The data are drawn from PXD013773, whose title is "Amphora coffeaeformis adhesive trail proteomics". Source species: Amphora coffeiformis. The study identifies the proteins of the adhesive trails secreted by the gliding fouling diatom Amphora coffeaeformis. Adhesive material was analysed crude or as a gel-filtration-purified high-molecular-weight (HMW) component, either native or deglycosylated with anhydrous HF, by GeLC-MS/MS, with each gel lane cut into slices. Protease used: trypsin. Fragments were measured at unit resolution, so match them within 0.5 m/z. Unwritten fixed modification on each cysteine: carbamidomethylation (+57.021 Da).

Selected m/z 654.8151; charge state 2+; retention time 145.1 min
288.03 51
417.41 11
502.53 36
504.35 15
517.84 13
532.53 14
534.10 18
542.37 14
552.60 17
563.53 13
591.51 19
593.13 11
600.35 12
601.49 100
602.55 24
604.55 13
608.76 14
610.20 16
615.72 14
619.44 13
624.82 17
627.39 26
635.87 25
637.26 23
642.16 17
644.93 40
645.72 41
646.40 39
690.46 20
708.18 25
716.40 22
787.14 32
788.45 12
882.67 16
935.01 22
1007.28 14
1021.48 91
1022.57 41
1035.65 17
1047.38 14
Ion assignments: 417.41 y3 +IER, 504.35 y4 +S, 601.49 y5 +P, 716.40 y6 +D, 787.14 y7 +A, 1021.48 y9 +SF, 604.55 y10++ +W, 288.03 b2 +TW, 593.13 b5 +SFA, 708.18 b6 +D, 645.72 prec-H2O++, 602.55 y5 isotope, 1022.57 y9 isotope
Ranked matches:
* TWSFADPSIER - 99%
PTMs: none
Chemical formula: C59H85N15O19
Intensity explained: 48%
Bond coverage: 7 of 10
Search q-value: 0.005
Stretches of unproven order: S3-F4, I9-R11